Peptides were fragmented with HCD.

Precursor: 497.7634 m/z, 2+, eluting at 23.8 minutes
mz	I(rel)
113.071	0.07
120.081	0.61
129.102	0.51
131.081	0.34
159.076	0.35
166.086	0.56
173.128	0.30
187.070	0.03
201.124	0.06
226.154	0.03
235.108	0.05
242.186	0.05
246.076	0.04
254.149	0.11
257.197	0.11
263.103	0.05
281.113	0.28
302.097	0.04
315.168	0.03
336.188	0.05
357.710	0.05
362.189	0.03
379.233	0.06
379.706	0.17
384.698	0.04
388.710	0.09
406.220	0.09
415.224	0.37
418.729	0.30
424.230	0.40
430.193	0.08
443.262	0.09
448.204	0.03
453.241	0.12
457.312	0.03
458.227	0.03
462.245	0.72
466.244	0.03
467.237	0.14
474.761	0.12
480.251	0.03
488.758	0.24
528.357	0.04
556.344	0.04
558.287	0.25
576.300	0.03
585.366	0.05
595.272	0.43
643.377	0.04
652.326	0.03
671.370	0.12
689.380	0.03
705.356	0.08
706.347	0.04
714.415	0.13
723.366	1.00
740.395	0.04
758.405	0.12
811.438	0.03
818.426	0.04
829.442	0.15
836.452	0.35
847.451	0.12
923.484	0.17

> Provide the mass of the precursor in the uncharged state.
993.512 Da. Working: subtract the proton mass 1.00728 from the m/z, then multiply by 2.

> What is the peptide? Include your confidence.
ASIKKGEDF
Posterior probability: 99%

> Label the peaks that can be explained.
{"Imm-F": 120.081, "a2": 131.081, "b2": 159.076, "y1": 166.086, "internal SI-CO": 173.128, "internal GE": 187.070, "internal SI": 201.124, "internal IK": 242.186, "b3-H2O": 254.149, "internal KK": 257.197, "y2-H2O": 263.103, "y2": 281.113, "internal GED": 302.097, "internal KGE": 315.168, "b7^2": 357.710, "y6^2": 362.189, "b8-H2O^2": 406.220, "b8^2": 415.224, "y7^2": 418.729, "internal KGED": 430.193, "internal KKGE": 443.262, "y8-H2O^2": 453.241, "internal SIKK": 457.312, "y8^2": 462.245, "parent-H2O^2": 488.758, "b6": 585.366, "y5": 595.272, "y6-H2O": 705.356, "y6-NH3": 706.347, "b7": 714.415, "y6": 723.366, "b8-H2O": 811.438, "b8": 829.442, "y7": 836.452, "y8": 923.484}

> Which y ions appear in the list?
y1, y2, y5, y6, y7 and y8.

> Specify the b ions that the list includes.
b2, b6, b7 and b8.

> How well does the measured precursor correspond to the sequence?
Using the theoretical m/z of 497.7638, one obtains an error of -0.9 ppm.